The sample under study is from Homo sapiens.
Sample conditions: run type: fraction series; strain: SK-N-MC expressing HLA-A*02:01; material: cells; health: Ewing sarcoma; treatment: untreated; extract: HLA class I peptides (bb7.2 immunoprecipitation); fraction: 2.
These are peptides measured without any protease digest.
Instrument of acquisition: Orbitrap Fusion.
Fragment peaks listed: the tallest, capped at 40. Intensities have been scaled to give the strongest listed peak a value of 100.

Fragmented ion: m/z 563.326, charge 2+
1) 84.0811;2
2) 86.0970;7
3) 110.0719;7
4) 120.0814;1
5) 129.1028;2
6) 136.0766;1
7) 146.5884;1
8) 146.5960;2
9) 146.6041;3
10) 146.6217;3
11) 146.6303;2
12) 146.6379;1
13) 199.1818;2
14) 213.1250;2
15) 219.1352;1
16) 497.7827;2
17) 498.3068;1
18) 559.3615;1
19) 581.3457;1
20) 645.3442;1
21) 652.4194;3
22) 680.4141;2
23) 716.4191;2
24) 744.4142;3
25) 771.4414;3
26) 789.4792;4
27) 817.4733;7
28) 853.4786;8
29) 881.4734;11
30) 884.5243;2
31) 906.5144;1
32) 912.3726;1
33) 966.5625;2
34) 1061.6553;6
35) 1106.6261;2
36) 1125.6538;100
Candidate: LLDRM[Oxidation]VHLL
Est. probability: 98%
Lower-ranked matches: none in contention
Chemical formula: C50H88N14O13S; Explained intensity: 76%; Backbone bonds with an ion: 5 of 8; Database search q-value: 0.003; Taxon: Homo sapiens
Peak identities: 86.0970 imm. L/I, 110.0719 imm. H, 199.1818 a2, 497.7827 b8++, 498.3068 b4, 581.3457 b5-CH4SO, 645.3442 b5, 680.4141 b6-CH4SO, 716.4191 a6, 744.4142 b6, 817.4733 b7-CH4SO, 853.4786 a7, 881.4734 b7, 1125.6538 precursor